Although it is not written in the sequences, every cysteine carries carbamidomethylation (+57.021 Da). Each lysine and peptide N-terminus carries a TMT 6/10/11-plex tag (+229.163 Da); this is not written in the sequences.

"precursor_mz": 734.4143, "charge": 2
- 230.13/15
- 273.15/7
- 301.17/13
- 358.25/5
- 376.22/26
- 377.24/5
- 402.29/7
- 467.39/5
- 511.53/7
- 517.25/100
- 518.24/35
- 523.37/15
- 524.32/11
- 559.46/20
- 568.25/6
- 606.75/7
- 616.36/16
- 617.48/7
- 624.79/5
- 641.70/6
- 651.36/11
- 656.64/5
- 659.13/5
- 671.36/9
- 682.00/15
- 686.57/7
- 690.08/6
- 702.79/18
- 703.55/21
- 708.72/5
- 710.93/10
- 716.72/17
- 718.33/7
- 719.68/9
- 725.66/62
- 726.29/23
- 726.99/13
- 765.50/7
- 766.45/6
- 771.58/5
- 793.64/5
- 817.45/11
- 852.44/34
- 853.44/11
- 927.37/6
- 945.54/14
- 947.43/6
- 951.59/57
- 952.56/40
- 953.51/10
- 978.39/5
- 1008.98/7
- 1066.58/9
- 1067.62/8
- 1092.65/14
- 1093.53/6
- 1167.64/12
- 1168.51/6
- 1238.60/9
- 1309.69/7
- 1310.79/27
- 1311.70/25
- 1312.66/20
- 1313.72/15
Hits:
1. ATDVSNQFK: 0.99
PTMs: only the fixed ones | Bonds covered: 8 of 8 | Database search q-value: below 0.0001 | Protein: Actin remodeling regulator NHS (NHS, Q6T4R5) | Taxon: Homo sapiens | Residues the ladder does not order: none
Annotated peaks: y1 = 376.22 | y2 = 523.37 | y3 = 651.36 | y4 = 765.50 | y5 = 852.44 | y6 = 951.59 | y7 = 1066.58 | y8 = 1167.64 | b1 = 301.17 | b2 = 402.29 | b3 = 517.25 | b4 = 616.36 | b6 = 817.45 | b7 = 945.54 | b8 = 1092.65 | y1-H2O = 358.25 | y6-H2O²⁺ = 467.39 | b7-H2O = 927.37 | a1 = 273.15 | parent-H2O²⁺ = 725.66 | y1 M+1 = 377.24 | b3 M+1 = 518.24 | b4 M+1 = 617.48 | y5 M+1 = 853.44 | y6 M+1 = 952.56 | b8 M+1 = 1093.53 | y8 M+1 = 1168.51

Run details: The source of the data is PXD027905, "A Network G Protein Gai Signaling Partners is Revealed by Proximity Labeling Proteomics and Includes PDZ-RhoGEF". Organism(s): Homo sapiens. The protein sample was treated with trypsin for digestion. Acquired on Orbitrap Fusion with CID. Fragment tolerance: 0.5 m/z.